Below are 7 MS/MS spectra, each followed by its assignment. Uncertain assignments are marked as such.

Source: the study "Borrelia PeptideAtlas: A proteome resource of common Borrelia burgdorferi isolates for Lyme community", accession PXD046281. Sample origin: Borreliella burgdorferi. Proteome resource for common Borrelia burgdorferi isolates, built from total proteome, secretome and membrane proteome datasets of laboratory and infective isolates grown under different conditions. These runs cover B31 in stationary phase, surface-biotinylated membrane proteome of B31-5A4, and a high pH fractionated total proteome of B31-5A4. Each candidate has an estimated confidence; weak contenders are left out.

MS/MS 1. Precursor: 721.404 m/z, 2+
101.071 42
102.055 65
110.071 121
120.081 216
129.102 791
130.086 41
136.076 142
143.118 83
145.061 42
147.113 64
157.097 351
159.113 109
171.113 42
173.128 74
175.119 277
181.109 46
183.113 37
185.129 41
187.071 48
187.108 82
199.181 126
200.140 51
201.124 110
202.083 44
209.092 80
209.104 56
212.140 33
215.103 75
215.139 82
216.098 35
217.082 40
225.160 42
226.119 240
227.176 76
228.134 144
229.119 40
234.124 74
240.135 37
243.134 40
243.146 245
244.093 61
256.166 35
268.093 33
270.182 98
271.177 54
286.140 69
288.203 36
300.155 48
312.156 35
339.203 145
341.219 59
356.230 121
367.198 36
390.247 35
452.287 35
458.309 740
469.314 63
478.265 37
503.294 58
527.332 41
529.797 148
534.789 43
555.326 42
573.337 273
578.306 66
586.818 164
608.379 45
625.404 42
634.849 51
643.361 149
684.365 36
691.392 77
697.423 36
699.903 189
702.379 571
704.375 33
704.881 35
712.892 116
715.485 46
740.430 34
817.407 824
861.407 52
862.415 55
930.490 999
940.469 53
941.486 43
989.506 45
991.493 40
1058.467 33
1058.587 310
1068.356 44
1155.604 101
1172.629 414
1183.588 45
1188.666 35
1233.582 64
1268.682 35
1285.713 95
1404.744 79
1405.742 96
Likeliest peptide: [+42.0106]-ILNKLDEN[+0.9840]GIIR via the M+1 peak [0.90]
Calculated mass: 1439.7984 Da
Observed mass: 1440.793 Da (M+1 peak)
Fragment ions: 102.06 [imm E], 143.12 [GI-28 internal], 171.11 [GI internal], 175.12 [y1], 199.18 [II-28 internal], 200.14 [LN-28 internal], 201.12 [LD-28 internal], 227.18 [II internal], 228.13 [LN internal], 229.12 [LD internal], 243.15 [NK internal], 271.18 [y2-17], 286.14 [N[+0.9840]GI internal], 288.20 [y2], 356.23 [LNK internal], 458.31 [y4], 469.31 [LNKL internal], 529.80 [y9^2], 573.34 [y5], 578.31 [y10-17^2], 586.82 [y10^2], 634.85 [y11-17^2], 643.36 [y11^2], 684.37 [y6-18], 702.38 [y6], 817.41 [y7], 930.49 [y8], 1058.59 [y9], 1155.60 [y10-17], 1172.63 [y10], 1268.68 [y11-17], 1285.71 [y11]

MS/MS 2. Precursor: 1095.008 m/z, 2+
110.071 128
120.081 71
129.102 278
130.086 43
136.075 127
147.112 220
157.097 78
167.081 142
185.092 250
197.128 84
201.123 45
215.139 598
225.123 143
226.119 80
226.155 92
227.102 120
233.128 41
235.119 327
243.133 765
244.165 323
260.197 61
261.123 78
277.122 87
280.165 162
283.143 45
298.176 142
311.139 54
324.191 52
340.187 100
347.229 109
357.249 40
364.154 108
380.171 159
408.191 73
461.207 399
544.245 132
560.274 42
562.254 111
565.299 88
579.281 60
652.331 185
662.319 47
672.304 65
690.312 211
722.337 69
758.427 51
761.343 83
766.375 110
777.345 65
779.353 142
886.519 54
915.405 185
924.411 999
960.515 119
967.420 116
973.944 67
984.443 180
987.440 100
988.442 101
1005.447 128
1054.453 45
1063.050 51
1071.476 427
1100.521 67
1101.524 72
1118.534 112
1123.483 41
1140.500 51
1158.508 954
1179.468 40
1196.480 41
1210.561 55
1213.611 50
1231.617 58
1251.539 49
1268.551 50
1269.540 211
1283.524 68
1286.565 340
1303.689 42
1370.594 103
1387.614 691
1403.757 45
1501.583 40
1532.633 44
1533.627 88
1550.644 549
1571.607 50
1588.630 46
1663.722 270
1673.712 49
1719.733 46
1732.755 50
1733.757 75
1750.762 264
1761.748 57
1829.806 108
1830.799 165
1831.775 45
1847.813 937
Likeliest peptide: ELVPSLM[+15.9949]TQSSWNS[+79.9663]WSLK [0.40]; or ELVPSLM[+15.9949]TQSS[+79.9663]WNSWSLK [0.15]; or ELVPSLM[+15.9949]TQS[+79.9663]SWNSWSLK [0.10]; or ELVPSLM[+15.9949]T[+79.9663]QSSWNSWSLK [0.10]; or another sequence or form [0.25]
Observed mass: 2188.001 Da
Fragment ions (top candidate): 129.10 [y1-18], 130.09 [y1-17], 147.11 [y1], 215.14 [a2], 225.12 [b2-18], 243.13 [b2], 260.20 [y2], 280.17 [PSL-18 internal], 298.18 [PSL internal], 324.19 [b3-18], 347.23 [y3], 915.41 [y15-18^2], 924.41 [y15^2], 973.94 [y16^2], 1532.63 [y12-18], 1533.63 [y12-17], 1550.64 [y12], 1663.72 [y13], 1732.76 [y14-18], 1733.76 [y14-17], 1750.76 [y14], 1829.81 [y15-18], 1830.80 [y15-17], 1831.78 [y15-17 isotope], 1847.81 [y15]

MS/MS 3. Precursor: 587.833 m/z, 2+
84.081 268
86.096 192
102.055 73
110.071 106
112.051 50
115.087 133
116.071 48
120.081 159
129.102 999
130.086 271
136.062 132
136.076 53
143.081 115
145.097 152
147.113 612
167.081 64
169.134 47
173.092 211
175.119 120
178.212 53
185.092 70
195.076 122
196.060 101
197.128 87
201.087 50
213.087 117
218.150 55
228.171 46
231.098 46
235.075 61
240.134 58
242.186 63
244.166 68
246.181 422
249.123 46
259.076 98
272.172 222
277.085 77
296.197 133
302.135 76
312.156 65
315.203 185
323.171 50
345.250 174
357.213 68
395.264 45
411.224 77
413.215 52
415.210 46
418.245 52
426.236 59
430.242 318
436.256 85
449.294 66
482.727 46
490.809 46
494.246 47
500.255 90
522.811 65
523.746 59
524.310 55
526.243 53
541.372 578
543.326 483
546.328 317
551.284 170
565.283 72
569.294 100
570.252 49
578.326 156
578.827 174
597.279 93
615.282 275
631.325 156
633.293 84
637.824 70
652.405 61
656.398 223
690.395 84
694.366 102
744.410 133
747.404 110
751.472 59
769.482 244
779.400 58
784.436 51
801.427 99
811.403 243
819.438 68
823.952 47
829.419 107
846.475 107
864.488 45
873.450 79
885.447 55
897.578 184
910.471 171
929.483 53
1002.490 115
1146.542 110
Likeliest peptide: EM[+15.9949]KLDPVVVK via the M+1 peak [0.99]
Calculated mass: 1172.6475 Da
Observed mass: 1173.651 Da (M+1 peak)
Fragment ions: 84.08 [imm K-17], 86.10 [imm L/I], 102.06 [a1], 129.10 [y1-18], 130.09 [y1-17], 147.11 [y1], 213.09 [b2-64], 228.17 [y2-18], 246.18 [y2], 259.08 [b2-18], 277.09 [b2], 296.20 [PVV internal], 312.16 [DPV internal], 345.25 [y3], 357.21 [KLD internal], 395.26 [PVVV internal], 411.22 [DPVV internal], 415.21 [b7^2], 449.29 [y8^2], 490.81 [y9-64^2], 500.26 [b4-18], 522.81 [y9^2], 541.37 [y5], 569.29 [b5-64], 578.33 [precursor-18^2], 578.83 [precursor-18^2 isotope], 615.28 [b5-18], 633.29 [b5], 656.40 [y6], 751.47 [y7-18], 769.48 [y7], 801.43 [a7], 811.40 [b7-18], 829.42 [b7], 864.49 [b8-64], 897.58 [y8], 910.47 [b8-18]

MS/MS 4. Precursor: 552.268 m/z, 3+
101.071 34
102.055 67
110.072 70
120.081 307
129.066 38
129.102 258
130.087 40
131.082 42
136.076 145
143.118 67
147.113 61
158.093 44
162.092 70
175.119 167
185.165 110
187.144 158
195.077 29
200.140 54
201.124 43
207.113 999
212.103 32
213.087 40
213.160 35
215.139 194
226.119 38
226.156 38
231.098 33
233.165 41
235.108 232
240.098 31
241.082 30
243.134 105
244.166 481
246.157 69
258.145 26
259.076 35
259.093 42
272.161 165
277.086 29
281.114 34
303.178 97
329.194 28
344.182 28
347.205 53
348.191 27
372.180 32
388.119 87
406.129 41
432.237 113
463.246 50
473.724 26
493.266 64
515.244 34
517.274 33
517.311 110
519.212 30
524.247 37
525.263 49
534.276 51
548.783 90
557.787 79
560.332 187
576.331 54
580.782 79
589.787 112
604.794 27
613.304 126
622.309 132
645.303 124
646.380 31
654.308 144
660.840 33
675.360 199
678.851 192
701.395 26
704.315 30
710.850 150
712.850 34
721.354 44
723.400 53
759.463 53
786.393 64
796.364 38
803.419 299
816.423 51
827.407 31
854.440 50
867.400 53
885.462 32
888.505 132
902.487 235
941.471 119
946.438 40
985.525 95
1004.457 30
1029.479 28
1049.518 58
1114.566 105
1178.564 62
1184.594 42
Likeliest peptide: SFLEEM[+15.9949]VQDKWAR [0.99]
Calculated mass: 1653.7821 Da
Observed mass: 1653.782 Da
Fragment ions: 101.07 [imm Q], 102.06 [imm E], 120.08 [imm F], 158.09 [y1-17], 175.12 [y1], 207.11 [a2], 215.14 [LE-28 internal], 231.10 [EE-28 internal], 235.11 [b2], 241.08 [EE-18 internal], 243.13 [LE internal], 246.16 [y2], 259.08 [EM[+15.9949]-18 internal], 259.09 [EE internal], 277.09 [EM[+15.9949] internal], 348.19 [b3], 372.18 [LEE internal], 388.12 [EEM[+15.9949]-18 internal], 406.13 [EEM[+15.9949] internal], 432.24 [y3], 493.27 [y8-64^2], 519.21 [LEEM[+15.9949] internal], 525.26 [y8^2], 557.79 [y9-64^2], 560.33 [y4], 580.78 [y9-18^2], 589.79 [y9^2], 622.31 [y10-64^2], 645.30 [y10-18^2], 654.31 [y10^2], 675.36 [y5], 678.85 [y11-64^2], 710.85 [y11^2], 786.39 [y6-17], 803.42 [y6], 885.46 [y7-17], 902.49 [y7], 985.53 [y8-64], 1049.52 [y8], 1114.57 [y9-64], 1178.56 [y9]

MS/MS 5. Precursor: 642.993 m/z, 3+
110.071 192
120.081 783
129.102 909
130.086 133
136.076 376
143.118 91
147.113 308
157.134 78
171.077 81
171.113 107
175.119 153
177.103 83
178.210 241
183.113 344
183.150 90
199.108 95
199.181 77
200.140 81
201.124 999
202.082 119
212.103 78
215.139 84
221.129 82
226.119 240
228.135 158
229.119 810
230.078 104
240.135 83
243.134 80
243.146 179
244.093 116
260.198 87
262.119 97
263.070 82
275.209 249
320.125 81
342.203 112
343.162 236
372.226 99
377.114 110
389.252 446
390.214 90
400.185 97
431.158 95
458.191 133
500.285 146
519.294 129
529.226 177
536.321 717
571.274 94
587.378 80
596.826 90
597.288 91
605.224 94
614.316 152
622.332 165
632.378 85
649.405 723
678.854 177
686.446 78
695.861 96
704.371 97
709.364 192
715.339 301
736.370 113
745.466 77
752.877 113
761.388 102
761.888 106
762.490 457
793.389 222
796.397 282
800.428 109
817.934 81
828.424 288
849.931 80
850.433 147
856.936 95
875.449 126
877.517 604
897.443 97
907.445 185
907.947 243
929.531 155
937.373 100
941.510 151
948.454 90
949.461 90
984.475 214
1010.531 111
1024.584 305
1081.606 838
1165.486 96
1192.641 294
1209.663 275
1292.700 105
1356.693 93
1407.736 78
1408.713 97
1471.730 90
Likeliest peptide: IDLNDM[+15.9949]QGFDILFNKK [0.99]
Calculated mass: 1925.9557 Da
Observed mass: 1925.957 Da
Fragment ions: 120.08 [imm F], 129.10 [y1-18], 130.09 [y1-17], 147.11 [y1], 200.14 [LN-28 internal], 201.12 [a2], 202.08 [ND-28 internal], 228.14 [LN internal], 229.12 [b2], 230.08 [ND internal], 243.15 [NK internal], 262.12 [FN internal], 263.07 [DM[+15.9949] internal], 275.21 [y2], 320.13 [GFD internal], 342.20 [b3], 343.16 [DLN internal], 372.23 [y3-17], 377.11 [NDM[+15.9949] internal], 389.25 [y3], 390.21 [FNK internal], 458.19 [DLND internal], 519.29 [y4-17], 536.32 [y4], 571.27 [b5], 596.83 [y10-17^2], 632.38 [y5-17], 649.41 [y5], 678.85 [y11^2], 704.37 [y12-64^2], 736.37 [y12^2], 745.47 [y6-17], 761.39 [y13-64^2], 761.89 [y13-64^2 isotope], 762.49 [y6], 793.39 [y13^2], 817.93 [y14-64^2], 849.93 [y14^2], 850.43 [y14^2 isotope], 875.45 [y15-64^2], 877.52 [y7], 907.45 [y15^2], 907.95 [y15^2 isotope], 1024.58 [y8], 1081.61 [y9], 1165.49 [b10], 1192.64 [y10-17], 1209.66 [y10], 1292.70 [y11-64], 1356.69 [y11], 1407.74 [y12-64], 1471.73 [y12]

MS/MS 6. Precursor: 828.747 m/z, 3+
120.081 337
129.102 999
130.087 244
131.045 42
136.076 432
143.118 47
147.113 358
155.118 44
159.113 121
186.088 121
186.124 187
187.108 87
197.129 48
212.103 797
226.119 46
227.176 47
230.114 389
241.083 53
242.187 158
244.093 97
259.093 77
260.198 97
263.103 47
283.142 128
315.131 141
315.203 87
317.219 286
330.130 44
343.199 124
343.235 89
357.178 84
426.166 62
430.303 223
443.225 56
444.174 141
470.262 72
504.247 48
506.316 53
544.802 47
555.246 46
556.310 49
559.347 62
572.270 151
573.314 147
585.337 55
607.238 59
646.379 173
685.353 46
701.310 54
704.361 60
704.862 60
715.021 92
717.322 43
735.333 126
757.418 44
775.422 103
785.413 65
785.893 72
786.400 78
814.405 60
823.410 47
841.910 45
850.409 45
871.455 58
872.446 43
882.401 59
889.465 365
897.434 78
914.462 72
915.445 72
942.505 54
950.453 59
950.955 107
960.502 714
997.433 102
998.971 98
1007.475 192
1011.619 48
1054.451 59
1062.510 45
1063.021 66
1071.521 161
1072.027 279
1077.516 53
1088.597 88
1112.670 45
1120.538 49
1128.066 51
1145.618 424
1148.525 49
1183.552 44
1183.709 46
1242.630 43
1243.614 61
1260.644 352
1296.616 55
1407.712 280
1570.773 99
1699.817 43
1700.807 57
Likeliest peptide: [+42.0106]-SVIKN[+0.9840]AEEYFDGKANESELGIK [0.85]; or [+42.0106]-SVIKNAEEYFDGKANESELGIK via the M+1 peak [0.15]
Calculated mass: 2483.2068 Da
Observed mass: 2483.219 Da
Fragment ions (top candidate): 120.08 [imm F], 129.10 [y1-18], 130.09 [y1-17], 136.08 [imm Y], 147.11 [y1], 159.11 [y3^2], 186.09 [AN internal], 186.12 [GK internal], 241.08 [EE-18 internal], 242.19 [y2-18], 244.09 [NE internal], 259.09 [EE internal], 260.20 [y2], 263.10 [FD internal], 315.13 [ANE internal], 317.22 [y3], 330.13 [AEE internal], 426.17 [YFD internal], 430.30 [y4], 443.23 [KANE internal], 544.80 [y10^2], 559.35 [y5], 573.31 [y11^2], 646.38 [y6], 704.36 [y13^2], 704.86 [y13^2 isotope], 715.02 [y19^3], 757.42 [y7-18], 775.42 [y7], 785.41 [b7], 785.89 [y14^2], 786.40 [y14^2 isotope], 841.91 [y15-17^2], 850.41 [y15^2], 871.46 [y8-18], 872.45 [y8-17], 889.47 [y8], 950.45 [y17^2], 950.96 [y17^2 isotope], 960.50 [y9], 998.97 [y18-18^2], 1063.02 [y19-18^2], 1077.52 [b9], 1088.60 [y10], 1145.62 [y11], 1242.63 [y12-18], 1243.61 [y12-17], 1260.64 [y12], 1407.71 [y13], 1570.77 [y14], 1699.82 [y15], 1700.81 [y15 isotope]

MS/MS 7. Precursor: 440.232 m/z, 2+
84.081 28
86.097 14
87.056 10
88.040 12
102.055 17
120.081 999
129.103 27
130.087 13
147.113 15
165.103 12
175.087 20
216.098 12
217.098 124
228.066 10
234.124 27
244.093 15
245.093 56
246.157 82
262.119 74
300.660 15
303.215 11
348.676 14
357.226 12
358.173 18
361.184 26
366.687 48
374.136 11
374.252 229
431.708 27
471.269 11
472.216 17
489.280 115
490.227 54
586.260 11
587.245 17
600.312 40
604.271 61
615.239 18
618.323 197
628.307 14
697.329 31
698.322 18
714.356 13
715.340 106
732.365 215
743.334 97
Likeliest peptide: KMEN[+0.9840]KAR via the M+2 peak [0.90]
Calculated mass: 876.4487 Da
Observed mass: 878.449 Da (M+2 peak)
Fragment ions: 84.08 [imm K-17], 102.06 [imm E], 244.09 [b4-17^2], 246.16 [y2], 300.66 [y5-18^2], 357.23 [y3-17], 361.18 [a3], 374.25 [y3], 471.27 [y4-18], 489.28 [y4], 600.31 [y5-18], 618.32 [y5]